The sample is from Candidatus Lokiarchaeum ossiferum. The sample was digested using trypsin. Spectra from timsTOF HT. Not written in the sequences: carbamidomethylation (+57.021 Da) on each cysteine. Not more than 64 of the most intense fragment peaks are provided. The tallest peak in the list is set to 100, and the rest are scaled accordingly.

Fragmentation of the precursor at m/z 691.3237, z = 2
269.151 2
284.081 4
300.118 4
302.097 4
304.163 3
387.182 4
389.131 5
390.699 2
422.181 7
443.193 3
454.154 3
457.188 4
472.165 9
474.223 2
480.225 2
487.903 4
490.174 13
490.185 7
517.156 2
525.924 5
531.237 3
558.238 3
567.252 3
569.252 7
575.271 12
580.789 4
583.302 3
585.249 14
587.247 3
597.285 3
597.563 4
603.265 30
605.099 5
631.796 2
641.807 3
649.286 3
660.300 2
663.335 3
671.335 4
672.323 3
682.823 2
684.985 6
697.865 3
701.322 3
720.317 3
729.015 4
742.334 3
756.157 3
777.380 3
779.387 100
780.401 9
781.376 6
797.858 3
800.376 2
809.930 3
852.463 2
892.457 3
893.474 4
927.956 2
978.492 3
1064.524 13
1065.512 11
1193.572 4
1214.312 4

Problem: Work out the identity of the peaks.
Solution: y3 +CSR 422.181 | y4 +F 569.252 | y6 +PI 779.387 | y7 +I 892.457 | y9 +GD 1064.524 | y10 +E 1193.572 | y10^2 597.285 | b5 490.174 | b6 +I 603.265 | y11-H2O^2 631.796 | b3-H2O 300.118 | b5-H2O 472.165 | b6-H2O 585.249 | a6 575.271 | prec-NH3^2 682.823 | int. EGD 302.097 | int. SEGD 389.131

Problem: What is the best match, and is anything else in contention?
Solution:
- TSEGDIPIFCSR, 0.99

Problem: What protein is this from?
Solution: aminomethyltransferase (NEF87_002430, A0ABY6HRW2), residues 185 to 196.

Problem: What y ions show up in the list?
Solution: y3, y4, y6, y7, y9 and y10.